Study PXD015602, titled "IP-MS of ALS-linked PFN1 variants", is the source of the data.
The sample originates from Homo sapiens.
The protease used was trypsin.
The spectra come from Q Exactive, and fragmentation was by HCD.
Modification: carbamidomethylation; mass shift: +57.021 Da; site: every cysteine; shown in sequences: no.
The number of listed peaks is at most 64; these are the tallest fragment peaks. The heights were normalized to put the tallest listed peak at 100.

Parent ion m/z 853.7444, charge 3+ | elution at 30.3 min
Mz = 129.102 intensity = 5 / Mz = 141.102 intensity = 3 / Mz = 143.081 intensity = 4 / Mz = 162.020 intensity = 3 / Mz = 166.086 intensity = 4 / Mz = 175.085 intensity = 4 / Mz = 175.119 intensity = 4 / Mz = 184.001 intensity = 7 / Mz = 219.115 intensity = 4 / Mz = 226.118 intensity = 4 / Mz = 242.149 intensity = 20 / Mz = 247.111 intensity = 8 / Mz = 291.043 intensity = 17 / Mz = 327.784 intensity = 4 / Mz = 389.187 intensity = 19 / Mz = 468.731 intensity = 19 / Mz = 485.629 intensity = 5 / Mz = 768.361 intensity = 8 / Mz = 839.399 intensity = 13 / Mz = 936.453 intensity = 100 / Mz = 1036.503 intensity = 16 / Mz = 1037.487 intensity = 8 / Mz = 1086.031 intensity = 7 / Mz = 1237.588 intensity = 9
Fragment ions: y(1) +R (175.12); y(8) (768.36); y(9) +A (839.40); y(10) +P (936.45); y(10)++ (468.73); y(12) +W[Oxidation]V (1237.59); y(19)++ (1036.50); y(20)++ +V (1086.03); b(2) +AA (143.08); b(3) +V (242.15); b(4) +M[Oxidation] (389.19); int. VM[Oxidation]-CO (219.12); int. PAG (226.12); int. VM[Oxidation] (247.11)
Shortlist:
* AAVM[Oxidation]VYDDANKKW[Oxidation]VPAGGSTGFSR (prob. 0.40)